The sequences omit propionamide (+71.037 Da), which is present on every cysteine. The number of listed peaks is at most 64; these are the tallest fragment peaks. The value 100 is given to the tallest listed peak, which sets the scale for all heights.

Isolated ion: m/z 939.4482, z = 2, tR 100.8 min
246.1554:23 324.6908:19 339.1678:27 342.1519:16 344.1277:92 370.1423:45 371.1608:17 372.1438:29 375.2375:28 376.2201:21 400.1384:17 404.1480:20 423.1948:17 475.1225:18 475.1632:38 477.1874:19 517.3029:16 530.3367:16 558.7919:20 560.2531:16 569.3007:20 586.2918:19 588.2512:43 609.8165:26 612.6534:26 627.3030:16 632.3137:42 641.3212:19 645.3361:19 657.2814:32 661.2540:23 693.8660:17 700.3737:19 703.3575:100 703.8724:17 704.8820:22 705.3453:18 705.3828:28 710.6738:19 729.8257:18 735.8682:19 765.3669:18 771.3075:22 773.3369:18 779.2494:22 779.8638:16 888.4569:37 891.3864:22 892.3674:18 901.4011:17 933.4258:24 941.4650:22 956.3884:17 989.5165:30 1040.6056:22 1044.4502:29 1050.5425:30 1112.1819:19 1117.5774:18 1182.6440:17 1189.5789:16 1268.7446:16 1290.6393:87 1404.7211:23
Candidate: unknown
Neutral mass: 1876.882 Da

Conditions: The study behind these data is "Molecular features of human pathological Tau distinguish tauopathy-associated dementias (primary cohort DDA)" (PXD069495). The biological material was derived from Homo sapiens. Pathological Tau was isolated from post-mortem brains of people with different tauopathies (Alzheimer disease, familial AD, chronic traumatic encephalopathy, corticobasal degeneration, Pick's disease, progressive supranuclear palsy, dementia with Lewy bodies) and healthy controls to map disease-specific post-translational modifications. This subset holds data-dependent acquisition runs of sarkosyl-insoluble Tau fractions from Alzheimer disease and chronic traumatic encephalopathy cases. Sample details: material: cerebral cortex; clinical group: chronic traumatic encephalopathy; extract: sarkosyl-insoluble fraction. Enzyme used for proteolysis: trypsin. The data come from timsTOF Pro.